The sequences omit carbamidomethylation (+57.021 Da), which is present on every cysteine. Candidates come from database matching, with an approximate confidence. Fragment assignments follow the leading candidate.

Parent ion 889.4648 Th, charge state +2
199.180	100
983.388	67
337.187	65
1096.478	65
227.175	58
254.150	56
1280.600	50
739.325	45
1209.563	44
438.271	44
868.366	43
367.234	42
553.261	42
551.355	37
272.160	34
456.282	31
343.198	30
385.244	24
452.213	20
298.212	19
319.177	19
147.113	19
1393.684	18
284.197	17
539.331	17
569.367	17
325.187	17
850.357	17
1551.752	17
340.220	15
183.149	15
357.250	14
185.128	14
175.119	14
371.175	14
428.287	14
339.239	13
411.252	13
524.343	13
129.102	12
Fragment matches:
147.113  y1
337.187  y2
452.213  y3
553.261  y4
739.325  y6
868.366  y7
983.388  y8
1096.478  y9
1209.563  y10
1280.600  y11
1393.684  y12
1551.752  y14
227.175  b2
284.197  b3
385.244  b4
569.367  b6
129.102  y1-18
319.177  y2-18
850.357  y7-18
367.234  b4-18
551.355  b6-18
199.180  a2
357.250  a4
185.128  int(LA)
254.150  int(LGT-18)
272.160  int(LGT)
298.212  int(LAL)
343.198  int(GTLA)
Possible identities:
1. ILGTLALIDEGETDW(+3.99)K | good
Precursor mass error: +0.3 ppm; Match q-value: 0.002; Order not fixed by the main ion series: G11-E12

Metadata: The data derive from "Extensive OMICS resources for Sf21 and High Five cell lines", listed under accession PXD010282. The study covers Spodoptera frugiperda and Trichoplusia ni. Recorded for this sample: strain: Sf21; material: cells; extract: tryptic peptides, high pH reversed-phase prefractionated; method: MaxQuant Andromeda peak list, HCD FTMS. Protein digestion was performed with trypsin. Fragment peaks have been charge-reduced to 1+ wherever their charge could be determined.